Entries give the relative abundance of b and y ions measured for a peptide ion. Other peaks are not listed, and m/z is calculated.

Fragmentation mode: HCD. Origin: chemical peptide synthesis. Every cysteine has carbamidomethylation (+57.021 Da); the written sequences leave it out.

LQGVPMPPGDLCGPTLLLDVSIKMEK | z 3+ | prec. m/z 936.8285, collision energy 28
147.113 Th / 49 <y1>
242.150 Th / 737 <b2>
276.155 Th / 16 <y2>
299.171 Th / 950 <b3>
398.240 Th / 328 <b4>
407.196 Th / 82 <y3>
495.293 Th / 16 <b5>
531.797 Th / 16 <y9 2+>
535.291 Th / 115 <y4>
626.333 Th / 98 <b6>
648.375 Th / 49 <y5>
723.386 Th / 16 <b7>
735.407 Th / 98 <y6>
772.442 Th / 16 <y14 2+>
834.475 Th / 115 <y7>
949.502 Th / 131 <y8>
966.513 Th / 33 <y17 2+>
1043.550 Th / 49 <y19 2+>
1062.586 Th / 115 <y9>
1092.076 Th / 999 <y20 2+>
1157.596 Th / 49 <y21 2+>
1175.670 Th / 82 <y10>
1206.123 Th / 279 <y22 2+>
1288.755 Th / 33 <y11>
1543.876 Th / 33 <y14>

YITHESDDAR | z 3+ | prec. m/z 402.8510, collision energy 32
175.119 Th / 180 <y1>
246.156 Th / 609 <y2>
361.183 Th / 250 <y3>
415.175 Th / 889 <y7 2+>
465.699 Th / 360 <y8 2+>
476.210 Th / 120 <y4>
522.241 Th / 80 <y9 2+>
563.242 Th / 519 <y5>
692.285 Th / 999 <y6>
829.344 Th / 170 <y7>
930.391 Th / 40 <y8>

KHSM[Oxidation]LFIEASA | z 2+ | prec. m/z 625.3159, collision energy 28
177.087 Th / 999 <y2>
248.124 Th / 230 <y3>
266.161 Th / 110 <b2>
353.193 Th / 30 <b3>
377.167 Th / 110 <y4>
380.694 Th / 290 <b6 2+>
437.236 Th / 310 <b7 2+>
490.251 Th / 40 <y5>
500.229 Th / 50 <b4>
501.758 Th / 839 <b8 2+>
537.276 Th / 789 <b9 2+>
580.792 Th / 330 <b10 2+>
613.313 Th / 140 <b5>
637.319 Th / 20 <y6>
760.381 Th / 350 <b6>
873.465 Th / 470 <b7>
1002.508 Th / 430 <b8>
1073.545 Th / 350 <b9>
1160.577 Th / 10 <b10>

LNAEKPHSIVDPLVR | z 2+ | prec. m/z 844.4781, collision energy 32
175.119 Th / 90 <y1>
228.134 Th / 170 <b2>
299.171 Th / 170 <b3>
428.214 Th / 110 <b4>
484.324 Th / 999 <y4>
518.301 Th / 30 <y9 2+>
556.309 Th / 20 <b5>
566.827 Th / 30 <y10 2+>
599.351 Th / 20 <y5>
630.875 Th / 50 <y11 2+>
653.362 Th / 20 <b6>
698.420 Th / 30 <y6>
730.915 Th / 20 <y13 2+>
787.936 Th / 20 <y14 2+>
790.421 Th / 30 <b7>
811.504 Th / 30 <y7>
877.453 Th / 20 <b8>
898.536 Th / 70 <y8>
990.537 Th / 10 <b9>
1035.595 Th / 50 <y9>
1089.605 Th / 10 <b10>
1132.647 Th / 490 <y10>
1204.632 Th / 150 <b11>
1260.742 Th / 20 <y11>

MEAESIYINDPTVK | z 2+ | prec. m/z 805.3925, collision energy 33
147.113 Th / 50 <y1>
246.181 Th / 70 <y2>
261.090 Th / 749 <b2>
332.127 Th / 400 <b3>
347.229 Th / 30 <y3>
444.282 Th / 999 <y4>
461.170 Th / 80 <b4>
548.202 Th / 40 <b5>
559.309 Th / 110 <y5>
673.352 Th / 300 <y6>
786.436 Th / 330 <y7>
949.499 Th / 769 <y8>
1062.583 Th / 180 <y9>
1149.615 Th / 290 <y10>
1278.658 Th / 100 <y11>
1349.695 Th / 130 <y12>
1478.737 Th / 10 <y13>

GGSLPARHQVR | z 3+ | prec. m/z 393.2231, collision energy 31
115.050 Th / 20 <b2>
175.119 Th / 100 <y1>
202.082 Th / 60 <b3>
383.725 Th / 50 <y6 2+>
388.712 Th / 20 <b8 2+>
402.246 Th / 30 <y3>
432.252 Th / 999 <y7 2+>
488.794 Th / 90 <y8 2+>
532.310 Th / 140 <y9 2+>
539.305 Th / 30 <y4>
560.820 Th / 20 <y10 2+>

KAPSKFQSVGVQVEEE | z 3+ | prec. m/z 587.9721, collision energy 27
148.060 Th / 862 <y1>
200.139 Th / 205 <b2>
277.103 Th / 370 <y2>
384.224 Th / 96 <b4>
406.146 Th / 96 <y3>
487.277 Th / 41 <b9 2+>
505.214 Th / 41 <y4>
512.319 Th / 27 <b5>
515.788 Th / 96 <b10 2+>
565.322 Th / 383 <b11 2+>
629.351 Th / 999 <b12 2+>
678.885 Th / 698 <b13 2+>
743.407 Th / 547 <b14 2+>
787.446 Th / 55 <b7>
807.928 Th / 287 <b15 2+>
817.407 Th / 27 <y15 2+>
874.478 Th / 27 <b8>
973.547 Th / 68 <b9>
1129.636 Th / 82 <b11>

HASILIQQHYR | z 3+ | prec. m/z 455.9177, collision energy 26
175.119 Th / 100 <y1>
209.103 Th / 310 <b2>
238.124 Th / 80 <y3 2+>
261.655 Th / 30 <b5 2+>
296.135 Th / 60 <b3>
302.154 Th / 20 <y4 2+>
318.197 Th / 60 <b6 2+>
338.182 Th / 220 <y2>
366.183 Th / 80 <y5 2+>
382.227 Th / 30 <b7 2+>
409.219 Th / 380 <b4>
422.725 Th / 120 <y6 2+>
475.241 Th / 420 <y3>
479.267 Th / 150 <y7 2+>
514.785 Th / 50 <b9 2+>
522.303 Th / 999 <b5>
535.809 Th / 50 <y8 2+>
579.325 Th / 230 <y9 2+>
596.317 Th / 10 <b10 2+>
603.300 Th / 589 <y4>
614.844 Th / 210 <y10 2+>
635.388 Th / 300 <b6>
731.358 Th / 709 <y5>
763.446 Th / 70 <b7>
844.442 Th / 240 <y6>
891.505 Th / 50 <b8>
957.526 Th / 110 <y7>

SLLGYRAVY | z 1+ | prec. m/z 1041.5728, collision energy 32
201.123 Th / 360 <b2>
281.150 Th / 30 <y2>
314.207 Th / 220 <b3>
371.229 Th / 380 <b4>
508.288 Th / 210 <y4>
534.292 Th / 140 <b5>
671.351 Th / 70 <y5>
690.393 Th / 999 <b6>
728.373 Th / 140 <y6>
761.430 Th / 400 <b7>
841.457 Th / 80 <y7>
860.499 Th / 500 <b8>
954.541 Th / 40 <y8>

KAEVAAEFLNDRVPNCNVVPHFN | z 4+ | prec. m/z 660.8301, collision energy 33
133.061 Th / 50 <y1>
200.139 Th / 40 <b2>
280.129 Th / 70 <y2>
307.158 Th / 20 <y5 2+>
329.182 Th / 50 <b3>
350.187 Th / 30 <b7 2+>
417.188 Th / 260 <y3>
423.721 Th / 20 <b8 2+>
428.250 Th / 90 <b4>
493.729 Th / 10 <y8 2+>
499.287 Th / 180 <b5>
514.241 Th / 999 <y4>
570.325 Th / 220 <b6>
599.277 Th / 10 <y10 2+>
605.633 Th / 20 <b16 3+>
613.309 Th / 300 <y5>
672.849 Th / 280 <b12 2+>
676.670 Th / 30 <b18 3+>
699.367 Th / 569 <b7>
712.378 Th / 80 <y6>
722.383 Th / 310 <b13 2+>
726.862 Th / 40 <y12 2+>
770.910 Th / 20 <b14 2+>
784.375 Th / 50 <y13 2+>
826.421 Th / 60 <y7>
827.931 Th / 180 <b15 2+>
841.397 Th / 170 <y14 2+>
846.436 Th / 440 <b8>
897.939 Th / 70 <y15 2+>
907.946 Th / 60 <b16 2+>
959.520 Th / 40 <b9>
964.968 Th / 130 <b17 2+>
971.473 Th / 20 <y16 2+>
986.451 Th / 20 <y8>
1014.502 Th / 20 <b18 2+>
1156.566 Th / 20 <y20 2+>
1188.589 Th / 10 <b11>
1197.547 Th / 20 <y10>